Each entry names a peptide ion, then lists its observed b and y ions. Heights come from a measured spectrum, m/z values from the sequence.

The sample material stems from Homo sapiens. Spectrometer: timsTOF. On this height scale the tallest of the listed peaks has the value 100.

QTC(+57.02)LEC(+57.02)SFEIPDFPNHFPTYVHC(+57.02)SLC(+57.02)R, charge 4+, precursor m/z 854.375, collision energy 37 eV
Mz=390.144, i=49, ion=b3+
Mz=416.681, i=79, ion=y6++
Mz=503.228, i=73, ion=b4+
Mz=632.271, i=26, ion=b5+
Mz=695.296, i=45, ion=y5+
Mz=792.302, i=69, ion=b6+
Mz=832.355, i=51, ion=y6+
Mz=879.333, i=80, ion=b7+
Mz=894.409, i=84, ion=y14++
Mz=931.424, i=54, ion=y7+
Mz=967.943, i=96, ion=y15++
Mz=1073.983, i=74, ion=y17++
Mz=1130.525, i=62, ion=y18++
Mz=1155.445, i=68, ion=b9+
Mz=1195.535, i=100, ion=y9+
Mz=1292.587, i=50, ion=y10+

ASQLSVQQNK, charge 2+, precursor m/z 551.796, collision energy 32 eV
Mz=287.135, i=19, ion=b3+
Mz=389.214, i=29, ion=y3+
Mz=400.219, i=14, ion=b4+
Mz=487.251, i=41, ion=b5+
Mz=517.273, i=56, ion=y4+
Mz=616.341, i=4, ion=y5+
Mz=703.373, i=100, ion=y6+
Mz=714.378, i=22, ion=b7+
Mz=816.457, i=53, ion=y7+
Mz=842.437, i=18, ion=b8+
Mz=944.516, i=31, ion=y8+
Mz=1031.548, i=21, ion=y9+

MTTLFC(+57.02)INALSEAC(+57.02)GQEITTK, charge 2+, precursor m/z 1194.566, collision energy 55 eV
Mz=447.227, i=100, ion=b4+
Mz=462.292, i=54, ion=y4+
Mz=591.335, i=83, ion=y5+
Mz=594.296, i=37, ion=b5+
Mz=754.326, i=30, ion=b6+
Mz=776.415, i=52, ion=y7+
Mz=867.410, i=33, ion=b7+
Mz=936.445, i=42, ion=y8+
Mz=1007.483, i=81, ion=y9+
Mz=1052.490, i=94, ion=b9+
Mz=1136.525, i=40, ion=y10+
Mz=1223.557, i=44, ion=y11+

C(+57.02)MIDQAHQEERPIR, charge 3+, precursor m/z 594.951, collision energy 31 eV
Mz=288.203, i=9, ion=y2+
Mz=292.078, i=20, ion=b2+
Mz=335.703, i=10, ion=y5++
Mz=385.256, i=19, ion=y3+
Mz=405.162, i=18, ion=b3+
Mz=464.254, i=15, ion=y7++
Mz=520.189, i=6, ion=b4+
Mz=532.783, i=14, ion=y8++
Mz=541.357, i=8, ion=y4+
Mz=557.226, i=10, ion=b9++
Mz=568.302, i=29, ion=y9++
Mz=632.331, i=42, ion=y10++
Mz=648.248, i=12, ion=b5+
Mz=670.399, i=6, ion=y5+
Mz=689.845, i=76, ion=y11++
Mz=746.387, i=100, ion=y12++
Mz=748.324, i=6, ion=b12++
Mz=804.867, i=7, ion=b13++
Mz=811.907, i=27, ion=y13++
Mz=856.344, i=3, ion=b7+
Mz=927.501, i=5, ion=y7+
Mz=984.403, i=5, ion=b8+
Mz=1135.597, i=2, ion=y9+

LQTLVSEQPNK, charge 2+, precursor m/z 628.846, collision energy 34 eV
Mz=358.208, i=61, ion=y3+
Mz=486.267, i=68, ion=y4+
Mz=555.350, i=51, ion=b5+
Mz=702.342, i=87, ion=y6+
Mz=801.410, i=58, ion=y7+
Mz=914.494, i=100, ion=y8+
Mz=1015.542, i=42, ion=y9+